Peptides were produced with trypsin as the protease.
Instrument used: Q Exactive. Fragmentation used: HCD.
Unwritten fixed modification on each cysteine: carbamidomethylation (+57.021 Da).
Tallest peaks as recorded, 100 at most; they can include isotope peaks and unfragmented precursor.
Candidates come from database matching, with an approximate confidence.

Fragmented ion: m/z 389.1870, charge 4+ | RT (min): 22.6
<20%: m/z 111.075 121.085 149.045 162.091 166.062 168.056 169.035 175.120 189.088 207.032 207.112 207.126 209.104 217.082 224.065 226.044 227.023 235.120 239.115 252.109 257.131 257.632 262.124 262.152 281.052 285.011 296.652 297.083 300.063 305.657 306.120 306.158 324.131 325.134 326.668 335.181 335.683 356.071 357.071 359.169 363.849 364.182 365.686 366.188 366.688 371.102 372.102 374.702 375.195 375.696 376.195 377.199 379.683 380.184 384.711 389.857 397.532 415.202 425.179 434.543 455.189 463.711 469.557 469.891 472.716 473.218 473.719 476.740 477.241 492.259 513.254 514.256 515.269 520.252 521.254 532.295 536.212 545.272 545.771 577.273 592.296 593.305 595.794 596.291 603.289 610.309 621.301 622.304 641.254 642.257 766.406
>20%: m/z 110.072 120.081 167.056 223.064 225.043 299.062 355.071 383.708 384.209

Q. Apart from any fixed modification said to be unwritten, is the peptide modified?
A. None.

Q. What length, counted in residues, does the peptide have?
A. 13 residues.

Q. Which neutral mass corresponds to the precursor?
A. The calculation (m/z − 1.00728) × 4 returns 1552.719 Da.

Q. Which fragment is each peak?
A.
175.120,y1
532.295,y4
335.181,y5^2
766.406,y6
383.708,y6^2
476.740,y8^2
545.272,y9^2
363.849,y9^3
595.794,y10^2
397.532,y10^3
469.557,y12^3
515.269,y4-17
326.668,y5-17^2
374.702,y6-18^2
375.195,y6-17^2
207.112,a2
324.131,internal HAD
425.179,internal THAD
455.189,internal SETH
592.296,internal PHNSR
110.072,H immonium
120.081,F immonium
111.075,H immonium M+1
121.085,F immonium M+1
325.134,internal HAD M+1
335.683,y5^2 M+1
364.182,y9^3 M+1
375.696,y6-17^2 M+1
384.209,y6^2 M+1
384.711,y6^2 M+2
469.891,y12^3 M+1
477.241,y8^2 M+1
545.771,y9^2 M+1
596.291,y10^2 M+1

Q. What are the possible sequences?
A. FSETHADPHNSRR
Certainty: 99%
Close rivals: none in contention

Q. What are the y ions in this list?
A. y1, y4, y5, y6, y8, y9, y10 and y12.